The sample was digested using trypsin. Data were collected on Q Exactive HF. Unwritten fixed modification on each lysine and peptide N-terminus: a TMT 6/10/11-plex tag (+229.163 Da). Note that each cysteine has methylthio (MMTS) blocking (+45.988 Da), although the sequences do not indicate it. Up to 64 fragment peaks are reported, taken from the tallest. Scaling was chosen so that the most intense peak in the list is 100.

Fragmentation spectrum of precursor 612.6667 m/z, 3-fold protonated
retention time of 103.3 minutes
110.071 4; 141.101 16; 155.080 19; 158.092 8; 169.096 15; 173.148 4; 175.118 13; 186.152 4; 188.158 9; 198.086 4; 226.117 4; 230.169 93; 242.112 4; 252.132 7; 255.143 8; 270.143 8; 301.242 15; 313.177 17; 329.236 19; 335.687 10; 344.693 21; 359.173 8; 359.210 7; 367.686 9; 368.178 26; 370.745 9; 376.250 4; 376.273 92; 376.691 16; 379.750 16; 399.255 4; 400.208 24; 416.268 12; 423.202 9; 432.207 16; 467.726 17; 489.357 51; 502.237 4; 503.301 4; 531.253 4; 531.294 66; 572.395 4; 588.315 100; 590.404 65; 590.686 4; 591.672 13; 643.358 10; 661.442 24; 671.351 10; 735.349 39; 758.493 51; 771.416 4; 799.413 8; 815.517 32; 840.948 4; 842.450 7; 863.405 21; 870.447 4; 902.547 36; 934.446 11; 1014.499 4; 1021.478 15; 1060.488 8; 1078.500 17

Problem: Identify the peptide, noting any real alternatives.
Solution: VSDGM[+15.9949]QASGPATLK
Estimated probability: 0.99

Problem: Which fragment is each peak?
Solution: int(PA-CO) = 141.101; int(GP) = 155.080; int(PA) = 169.096; int(GPA) = 226.117; tag ion = 230.169; int(SGP) = 242.112; int(PAT-H2O) = 252.132; int(PAT) = 270.143; a1 = 301.242; b1 = 329.236; y5-H2O(2+) = 370.745; y1 = 376.273; y5(2+) = 379.750; y6-H2O(2+) = 399.255; b2 = 416.268; y2 = 489.357; a3 = 503.301; b3 = 531.294; y3-H2O = 572.395; b4 = 588.315; y3 = 590.404; y4 = 661.442; b5-CH4SO = 671.351; b5 = 735.349; y5 = 758.493; b6-CH4SO = 799.413; y6 = 815.517; b6 = 863.405; b7-CH4SO = 870.447; y7 = 902.547; b7 = 934.446; b9-CH4SO = 1014.499; b8 = 1021.478; b9-H2O = 1060.488; b9 = 1078.500

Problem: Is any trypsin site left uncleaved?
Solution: No site was missed.

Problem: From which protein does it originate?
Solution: Chondroitin sulfate proteoglycan 4 (Cspg4, Q00657, Rattus norvegicus), residues 643 to 656.

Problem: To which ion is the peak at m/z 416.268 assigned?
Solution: m/z 416.268 is labelled b2, which refers to the first 2 residues (VS), charge 1+.